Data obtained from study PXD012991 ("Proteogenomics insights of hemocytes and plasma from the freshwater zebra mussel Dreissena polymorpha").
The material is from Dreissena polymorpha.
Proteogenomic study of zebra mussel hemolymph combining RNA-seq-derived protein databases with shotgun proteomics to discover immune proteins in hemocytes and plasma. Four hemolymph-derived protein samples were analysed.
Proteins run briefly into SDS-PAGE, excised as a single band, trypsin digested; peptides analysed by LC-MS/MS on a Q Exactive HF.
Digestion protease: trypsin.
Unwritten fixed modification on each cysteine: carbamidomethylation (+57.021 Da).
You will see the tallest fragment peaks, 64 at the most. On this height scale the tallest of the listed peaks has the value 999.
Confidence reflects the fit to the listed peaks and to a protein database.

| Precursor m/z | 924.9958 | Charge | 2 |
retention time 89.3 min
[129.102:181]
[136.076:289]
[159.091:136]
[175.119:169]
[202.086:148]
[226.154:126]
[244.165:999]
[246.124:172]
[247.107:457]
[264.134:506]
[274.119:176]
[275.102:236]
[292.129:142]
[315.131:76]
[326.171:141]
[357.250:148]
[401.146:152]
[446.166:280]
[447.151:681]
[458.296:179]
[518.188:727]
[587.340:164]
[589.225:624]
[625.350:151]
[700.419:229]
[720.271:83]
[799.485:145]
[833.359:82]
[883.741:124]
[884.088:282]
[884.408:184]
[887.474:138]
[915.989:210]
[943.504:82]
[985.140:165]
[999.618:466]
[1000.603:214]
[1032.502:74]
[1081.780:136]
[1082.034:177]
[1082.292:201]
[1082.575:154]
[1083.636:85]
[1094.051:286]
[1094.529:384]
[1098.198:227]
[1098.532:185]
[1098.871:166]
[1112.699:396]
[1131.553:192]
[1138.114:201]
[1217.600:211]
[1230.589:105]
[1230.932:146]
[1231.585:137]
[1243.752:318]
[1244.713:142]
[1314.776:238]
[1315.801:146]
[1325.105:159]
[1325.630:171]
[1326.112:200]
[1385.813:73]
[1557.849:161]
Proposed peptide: QYGDAAMLSLVLETLPK
Estimated confidence: 99%
Mods: none; Chemical formula: C83H137N19O26S; Theoretical neutral mass: 1847.9703 Da; Error: +3.7 ppm; Share of listed intensity explained: 56%; Bonds covered: 12 of 16; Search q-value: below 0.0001; Protein match: Band 7 domain-containing protein (DPMN_008457, A0A9D4RZP2); Location: 350-366; Species: Dreissena polymorpha; Stretches of unproven order: Q1-Y2, G3-D4, S9-L10, P16-K17
Identified fragments:
* 244.165 = y2+
* 357.250 = y3+
* 458.296 = y4+
* 587.340 = y5+
* 700.419 = y6+
* 799.485 = y7+
* 999.618 = y9+
* 1112.699 = y10+
* 1243.752 = y11+
* 1314.776 = y12+
* 1385.813 = y13+
* 1557.849 = y15+
* 292.129 = b2+
* 129.102 = y1-H2O+
* 226.154 = y2-H2O+
* 274.119 = b2-H2O+
* 275.102 = b2-NH3+
* 446.166 = b4-H2O+
* 447.151 = b4-NH3+
* 518.188 = b5-NH3+
* 589.225 = b6-NH3+
* 720.271 = b7-NH3+
* 833.359 = b8-NH3+
* 1032.502 = b10-H2O+
* 1131.553 = b11-H2O+
* 264.134 = a2+
* 915.989 = prec-H2O++
* 315.131 = internal-GDAA
* 136.076 = immonium Y